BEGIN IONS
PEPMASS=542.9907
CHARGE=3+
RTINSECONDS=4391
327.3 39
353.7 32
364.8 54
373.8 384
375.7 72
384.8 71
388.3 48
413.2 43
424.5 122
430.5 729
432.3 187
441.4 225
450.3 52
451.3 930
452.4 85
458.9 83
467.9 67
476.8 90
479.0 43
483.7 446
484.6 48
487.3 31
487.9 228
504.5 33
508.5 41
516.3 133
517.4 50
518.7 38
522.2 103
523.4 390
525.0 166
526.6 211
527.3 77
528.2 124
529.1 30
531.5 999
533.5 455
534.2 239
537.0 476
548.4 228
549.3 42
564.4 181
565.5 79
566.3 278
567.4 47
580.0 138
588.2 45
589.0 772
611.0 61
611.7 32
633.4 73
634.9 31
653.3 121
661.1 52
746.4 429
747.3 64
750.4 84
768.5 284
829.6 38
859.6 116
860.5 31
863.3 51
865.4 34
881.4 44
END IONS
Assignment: [TMTpro]-LNTIIDSDK[TMTpro] (prob. 0.99)
Mods: a TMTpro tag on the N-terminus and a TMTpro tag on K9
Formula: C59[13C]14H125N13[15N]4O23
Calculated monoisotopic mass: 1625.9485 Da
Share of listed intensity explained: 63%
Bond coverage: 6 of 8
Protein match: ATP-binding cassette sub-family C member 4 (ABCC4, O15439)
Measured neutral mass: 1625.950 Da
Fragment ions: b4²⁺ 373.8, y4²⁺ 384.8, b5²⁺ 430.5, y5-H2O²⁺ 432.3, y5²⁺ 441.4, y1 451.3, y1 13C 452.4, b6²⁺ 487.9, b7²⁺ 531.5, parent-H2O³⁺ 537.0, y7²⁺ or y2-H2O 548.4, y2 566.3, y2 13C 567.4, b8-H2O²⁺ 580.0, b8²⁺ 589.0, b3 633.4, y3 653.3, b4 746.4, b4 13C 747.3, y4-H2O 750.4, y4 768.5, b5 859.6, b5 13C 860.5

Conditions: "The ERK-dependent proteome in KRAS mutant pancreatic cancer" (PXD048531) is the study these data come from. The sample originates from Homo sapiens. Cleavage enzyme: trypsin. Setup: Orbitrap Fusion Lumos, CID. Fragment masses are of low resolution, good to about 0.5 m/z.